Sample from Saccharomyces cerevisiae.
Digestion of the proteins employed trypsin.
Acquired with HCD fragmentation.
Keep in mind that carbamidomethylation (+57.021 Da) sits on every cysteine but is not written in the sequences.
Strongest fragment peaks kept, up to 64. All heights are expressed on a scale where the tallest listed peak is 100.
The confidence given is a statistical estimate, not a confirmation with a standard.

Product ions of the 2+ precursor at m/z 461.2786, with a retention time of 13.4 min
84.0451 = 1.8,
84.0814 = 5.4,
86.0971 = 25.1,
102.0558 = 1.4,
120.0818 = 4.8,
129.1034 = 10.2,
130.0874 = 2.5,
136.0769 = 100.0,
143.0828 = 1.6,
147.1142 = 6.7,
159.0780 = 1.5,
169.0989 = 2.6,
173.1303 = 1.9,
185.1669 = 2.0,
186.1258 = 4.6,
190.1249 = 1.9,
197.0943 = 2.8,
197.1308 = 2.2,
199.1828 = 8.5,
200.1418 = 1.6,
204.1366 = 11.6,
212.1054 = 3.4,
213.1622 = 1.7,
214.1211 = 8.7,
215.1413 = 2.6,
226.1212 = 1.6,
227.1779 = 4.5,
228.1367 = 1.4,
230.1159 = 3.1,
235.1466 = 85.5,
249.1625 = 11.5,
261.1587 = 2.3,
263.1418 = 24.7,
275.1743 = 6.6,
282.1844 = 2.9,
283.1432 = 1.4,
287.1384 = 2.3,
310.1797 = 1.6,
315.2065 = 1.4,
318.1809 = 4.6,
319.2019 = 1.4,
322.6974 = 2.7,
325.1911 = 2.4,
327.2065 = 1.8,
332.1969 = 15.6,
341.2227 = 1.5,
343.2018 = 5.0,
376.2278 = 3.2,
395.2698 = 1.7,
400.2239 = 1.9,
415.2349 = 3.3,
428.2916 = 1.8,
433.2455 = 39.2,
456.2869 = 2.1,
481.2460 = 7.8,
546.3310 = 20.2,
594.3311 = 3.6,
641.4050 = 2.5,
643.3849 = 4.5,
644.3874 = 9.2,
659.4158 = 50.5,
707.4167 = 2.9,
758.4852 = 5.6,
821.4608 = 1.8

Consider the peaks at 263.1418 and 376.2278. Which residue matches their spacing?
The residue matching the gap of 113.0860 is leucine or isoleucine (L/I), residue mass 113.0841.

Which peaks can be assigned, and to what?
147.1142 -> y1; 204.1366 -> y2; 275.1743 -> y3; 332.1969 -> y4; 433.2455 -> y5; 546.3310 -> y6; 659.4158 -> y7; 758.4852 -> y8; 263.1418 -> b2; 376.2278 -> b3; 129.1034 -> y1-H2O; 130.0874 -> y1-NH3; 186.1258 -> y2-H2O; 415.2349 -> y5-H2O; 641.4050 -> y7-H2O; 235.1466 -> a2; 159.0780 -> int. TG; 185.1669 -> int. VL-CO; 197.1308 -> int. IT-H2O; 199.1828 -> int. LI-CO; 212.1054 -> int. TGA-H2O; 213.1622 -> int. VL; 215.1413 -> int. IT; 227.1779 -> int. LI; 230.1159 -> int. TGA; 287.1384 -> int. TGAG; 343.2018 -> int. ITGA; 84.0814 -> imm(K-NH3); 86.0971 -> imm(L/I); 136.0769 -> imm(Y)

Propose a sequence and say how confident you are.
YVLITGAGK
Est. probability: 99%